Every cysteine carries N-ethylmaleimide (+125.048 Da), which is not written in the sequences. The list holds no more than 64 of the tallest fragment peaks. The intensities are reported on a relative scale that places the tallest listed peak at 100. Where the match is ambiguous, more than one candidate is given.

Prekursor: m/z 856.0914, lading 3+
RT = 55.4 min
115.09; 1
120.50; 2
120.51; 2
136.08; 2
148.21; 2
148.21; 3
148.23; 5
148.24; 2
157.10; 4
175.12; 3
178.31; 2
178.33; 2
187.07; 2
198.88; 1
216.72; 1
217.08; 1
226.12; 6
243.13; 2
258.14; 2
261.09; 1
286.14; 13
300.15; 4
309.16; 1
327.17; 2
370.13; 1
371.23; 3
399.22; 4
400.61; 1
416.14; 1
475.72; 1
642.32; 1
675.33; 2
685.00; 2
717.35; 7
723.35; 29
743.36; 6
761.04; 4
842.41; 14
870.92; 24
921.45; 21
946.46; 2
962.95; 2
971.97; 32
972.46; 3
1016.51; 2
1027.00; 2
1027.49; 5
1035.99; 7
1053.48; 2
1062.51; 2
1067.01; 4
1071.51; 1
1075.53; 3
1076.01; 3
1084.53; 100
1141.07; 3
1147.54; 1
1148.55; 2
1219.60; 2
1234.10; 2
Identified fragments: {"y19^2": 1084.53, "y17^2": 971.97, "y15^2": 870.92, "y16^2": 921.45, "y14^2": 842.41, "b3": 286.14, "y18^2": 1035.99, "y12^2": 743.36, "internal PQ": 226.12, "y18-17^2": 1027.49, "internal GEL": 300.15, "b20-17^2": 1067.01, "y20^3": 761.04, "b2": 157.10, "b4": 399.22, "y1": 175.12, "a4": 371.23, "b20^2": 1075.53, "y19-17^2": 1076.01, "y20^2": 1141.07, "internal GE": 187.07, "y5": 675.33, "a3": 258.14, "internal EL": 243.13, "internal PQT": 327.17, "y22^2": 1234.10, "y18-18^2": 1027.00, "y17-18^2": 962.95, "y7": 946.46, "internal PQT-18": 309.16}
First choice: VGELPQTTGPTPAEIERDEEIER
P(correct): 99%
Competing matches: -
PTMs: none
Formula: C108H176N30O42
Precursor error: -1.4 ppm
Bonds covered: 14 of 22
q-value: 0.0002
Observed mass: 2565.252 Da
Residues the ladder does not order: P10-T11, P12-E16, R17-D18, I21-E22

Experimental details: The study's record names Yarrowia lipolytica and Rhodotorula toruloides. The sample: strain: IFO0880; material: cells; method: label-free data-dependent acquisition, Orbitrap Fusion Lumos. The enzyme used for digestion was trypsin. Dissociation method: HCD.